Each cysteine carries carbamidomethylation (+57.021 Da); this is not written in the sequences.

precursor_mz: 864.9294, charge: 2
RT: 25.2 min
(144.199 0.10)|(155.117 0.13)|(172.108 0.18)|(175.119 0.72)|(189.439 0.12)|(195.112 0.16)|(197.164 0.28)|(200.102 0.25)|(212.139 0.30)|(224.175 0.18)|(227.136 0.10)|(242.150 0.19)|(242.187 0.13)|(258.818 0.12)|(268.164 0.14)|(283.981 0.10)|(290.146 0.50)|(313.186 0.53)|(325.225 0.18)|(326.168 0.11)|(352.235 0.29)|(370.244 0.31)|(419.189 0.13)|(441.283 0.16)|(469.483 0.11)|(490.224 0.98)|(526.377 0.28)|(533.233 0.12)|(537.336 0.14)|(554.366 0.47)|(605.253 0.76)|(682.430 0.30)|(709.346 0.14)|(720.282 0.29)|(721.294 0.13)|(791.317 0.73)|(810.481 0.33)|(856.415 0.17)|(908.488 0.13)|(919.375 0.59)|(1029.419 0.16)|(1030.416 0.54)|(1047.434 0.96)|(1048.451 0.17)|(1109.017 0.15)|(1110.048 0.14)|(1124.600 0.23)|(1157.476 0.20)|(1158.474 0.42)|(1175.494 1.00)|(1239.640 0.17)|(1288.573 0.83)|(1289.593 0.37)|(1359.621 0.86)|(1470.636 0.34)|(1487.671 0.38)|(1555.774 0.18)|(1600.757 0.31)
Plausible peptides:
- KIQALQQQADDAEDR (prob. 0.99)
Theoretical neutral mass: 1727.8438 Da | Precursor error: +0.2 ppm | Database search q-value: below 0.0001 | From protein: Tropomyosin alpha-4 chain (Tpm4, Q6IRU2) | Position in protein: 13-27 | Observed mass: 1727.844 Da | Residues the ladder does not order: none
What each peak is: {"172.108": "internal-QA-CO", "175.119": "y1", "200.102": "internal-QA", "224.175": "b2-H2O", "242.150": "internal-IQ", "242.187": "b2", "290.146": "y2", "313.186": "internal-IQA", "352.235": "b3-H2O", "370.244": "b3", "419.189": "y3", "441.283": "b4", "490.224": "y4", "537.336": "b5-NH3", "554.366": "b5", "605.253": "y5", "682.430": "b6", "720.282": "y6", "791.317": "y7", "810.481": "b7", "856.415": "prec-NH3++", "919.375": "y8", "1029.419": "y9-H2O", "1030.416": "y9-NH3", "1047.434": "y9", "1124.600": "b10", "1157.476": "y10-H2O", "1158.474": "y10-NH3", "1175.494": "y10", "1239.640": "b11", "1288.573": "y11", "1359.621": "y12", "1470.636": "y13-NH3", "1487.671": "y13", "1600.757": "y14"}

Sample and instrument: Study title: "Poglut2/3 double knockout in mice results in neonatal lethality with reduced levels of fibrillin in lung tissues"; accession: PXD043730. The sample comes from Mus musculus. Peptides were produced with trypsin as the protease. The spectra come from Q Exactive, and fragmentation was by HCD.